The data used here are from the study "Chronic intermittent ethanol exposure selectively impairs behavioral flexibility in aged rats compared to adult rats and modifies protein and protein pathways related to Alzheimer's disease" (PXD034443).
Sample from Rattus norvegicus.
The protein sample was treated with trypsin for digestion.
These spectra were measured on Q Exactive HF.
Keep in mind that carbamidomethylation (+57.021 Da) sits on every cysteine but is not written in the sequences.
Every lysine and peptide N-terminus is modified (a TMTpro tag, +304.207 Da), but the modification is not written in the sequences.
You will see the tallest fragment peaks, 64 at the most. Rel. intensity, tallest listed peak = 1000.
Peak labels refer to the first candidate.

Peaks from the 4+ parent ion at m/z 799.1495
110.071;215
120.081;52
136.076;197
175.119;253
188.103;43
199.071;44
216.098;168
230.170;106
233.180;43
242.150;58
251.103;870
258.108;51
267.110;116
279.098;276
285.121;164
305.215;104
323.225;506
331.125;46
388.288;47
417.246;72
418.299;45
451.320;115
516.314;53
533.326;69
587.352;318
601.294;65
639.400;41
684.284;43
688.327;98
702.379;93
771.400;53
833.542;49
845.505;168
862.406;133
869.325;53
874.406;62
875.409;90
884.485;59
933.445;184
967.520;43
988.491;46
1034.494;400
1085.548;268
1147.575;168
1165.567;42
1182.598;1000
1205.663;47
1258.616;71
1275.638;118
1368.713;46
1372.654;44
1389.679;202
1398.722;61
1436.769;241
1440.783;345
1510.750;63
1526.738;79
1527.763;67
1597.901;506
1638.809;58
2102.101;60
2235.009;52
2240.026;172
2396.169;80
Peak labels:
175.119 → y1+ +R
417.246 → y3+ +LE
516.314 → y4+ +V
587.352 → y5+ +A
702.379 → y6+ +D
862.406 → y7+ +C
933.445 → y8+ +A
1034.494 → y9+ +T
1147.575 → y10+ +I
1275.638 → y11+ +Q
1389.679 → y12+ +N
1526.738 → y13+ +H
1258.616 → y11-NH3+
1372.654 → y12-NH3+
331.125 → internal SEN
110.071 → Imm-H
136.076 → Imm-Y
305.215 → cleaved tag
Suggested sequence: DYIQESENIASLHNQITACDAVLER
Reliability: firm
Molecular formula: C129[13C]7H218N36[15N]2O48S
Bonds covered: 12 of 24
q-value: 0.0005
Taxon: Rattus norvegicus
Measured neutral mass: 3192.569 Da
Residues the ladder does not order: D1-L12, L23-E24